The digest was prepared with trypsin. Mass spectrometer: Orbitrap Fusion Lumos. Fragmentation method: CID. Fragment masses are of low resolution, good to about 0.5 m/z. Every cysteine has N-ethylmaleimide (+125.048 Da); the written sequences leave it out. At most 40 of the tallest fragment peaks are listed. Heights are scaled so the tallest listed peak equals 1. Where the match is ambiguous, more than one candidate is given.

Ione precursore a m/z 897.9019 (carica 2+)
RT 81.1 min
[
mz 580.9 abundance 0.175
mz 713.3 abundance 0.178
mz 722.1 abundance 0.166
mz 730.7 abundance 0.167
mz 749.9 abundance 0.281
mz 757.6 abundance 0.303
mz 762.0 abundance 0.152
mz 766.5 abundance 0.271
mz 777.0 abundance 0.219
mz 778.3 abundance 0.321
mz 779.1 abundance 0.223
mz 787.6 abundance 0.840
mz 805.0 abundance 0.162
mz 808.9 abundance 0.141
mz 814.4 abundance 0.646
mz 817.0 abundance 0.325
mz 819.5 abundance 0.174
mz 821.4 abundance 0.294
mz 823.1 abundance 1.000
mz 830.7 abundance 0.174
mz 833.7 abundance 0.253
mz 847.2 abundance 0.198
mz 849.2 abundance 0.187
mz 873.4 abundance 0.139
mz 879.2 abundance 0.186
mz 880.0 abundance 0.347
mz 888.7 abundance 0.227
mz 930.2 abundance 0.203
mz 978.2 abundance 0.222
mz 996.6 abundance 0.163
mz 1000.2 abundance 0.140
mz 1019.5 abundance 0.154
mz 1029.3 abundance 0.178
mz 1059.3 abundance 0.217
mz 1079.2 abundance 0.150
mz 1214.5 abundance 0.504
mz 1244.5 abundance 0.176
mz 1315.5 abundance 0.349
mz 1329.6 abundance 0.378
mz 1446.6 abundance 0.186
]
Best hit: GAGYMTGQVLHVDGGMAM (prob. 99%)
Chemical formula: C75H119N21O24S3; Theoretical neutral mass: 1793.7899 Da; Error: -0.4 ppm; Intensity explained: 30%; Cleavages seen: 8 of 17; Order not fixed by the main ion series: G1-A2, G3-Y4, G7-Q8, H11-D13, G14-M18
Fragment assignments: {"y12+": 1214.5, "b13+": 1329.6, "y13+": 1315.5, "y8+": 817.0, "y16++": 833.7, "parent-H2O++": 888.7, "b10+": 978.2, "y9+": 930.2, "b9-H2O+": 847.2, "y14+": 1446.6, "y10+": 1029.3, "y6+ or b6+": 580.9}